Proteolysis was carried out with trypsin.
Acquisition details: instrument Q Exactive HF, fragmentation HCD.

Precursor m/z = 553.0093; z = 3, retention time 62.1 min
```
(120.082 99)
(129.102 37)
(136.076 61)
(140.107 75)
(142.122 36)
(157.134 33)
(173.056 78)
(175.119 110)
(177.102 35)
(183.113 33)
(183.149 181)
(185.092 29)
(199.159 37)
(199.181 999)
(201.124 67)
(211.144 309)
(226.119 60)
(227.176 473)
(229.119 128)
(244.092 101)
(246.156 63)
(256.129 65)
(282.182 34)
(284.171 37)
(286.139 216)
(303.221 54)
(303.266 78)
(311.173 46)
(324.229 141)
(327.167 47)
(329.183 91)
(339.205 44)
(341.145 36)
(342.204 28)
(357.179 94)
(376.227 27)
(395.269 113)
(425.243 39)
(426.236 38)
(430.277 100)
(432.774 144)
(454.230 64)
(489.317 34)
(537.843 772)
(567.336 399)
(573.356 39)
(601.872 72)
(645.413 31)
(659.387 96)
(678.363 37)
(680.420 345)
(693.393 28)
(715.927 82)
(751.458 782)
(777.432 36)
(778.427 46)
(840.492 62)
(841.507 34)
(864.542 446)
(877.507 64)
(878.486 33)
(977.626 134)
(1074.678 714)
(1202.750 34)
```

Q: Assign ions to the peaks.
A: 175.119 is y1, 246.156 is y2, 430.277 is y3, 567.336 is y4, 284.171 is y4++, 680.420 is y5, 751.458 is y6, 864.542 is y7, 432.774 is y7++, 977.626 is y8, 489.317 is y8++, 1074.678 is y9, 537.843 is y9++, 573.356 is y10++, 601.872 is y11++, 659.387 is y12++, 715.927 is y13++, 227.176 is b2, 199.181 is a2, 173.056 is int DG, 183.149 is int PL-CO, 201.124 is int LD-CO, 211.144 is int PL, 226.119 is int GAP, 229.119 is int LD, 244.092 is int DGA, 282.182 is int APL, 286.139 is int LDG, 324.229 is int PLI, 339.205 is int GAPL, 341.145 is int DGAP, 342.204 is int LLD, 357.179 is int LDGA, 395.269 is int APLI, 645.413 is int PLIAIH

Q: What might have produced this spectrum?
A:
#1 LLLDGAPLIAIHK[Propionyl]AR (good, 90%)

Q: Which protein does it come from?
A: Haloacid dehalogenase-like hydrolase domain-containing protein 2 (HDHD2, Q9H0R4), residues 133 to 147.

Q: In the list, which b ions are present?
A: b2.

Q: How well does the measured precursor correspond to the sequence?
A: The calculated m/z is 553.0102, so the error is -1.6 ppm.

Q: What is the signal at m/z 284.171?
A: Ion: y4++. m/z: 284.171. Corresponds to the last 4 residues (HKAR), charge 2+.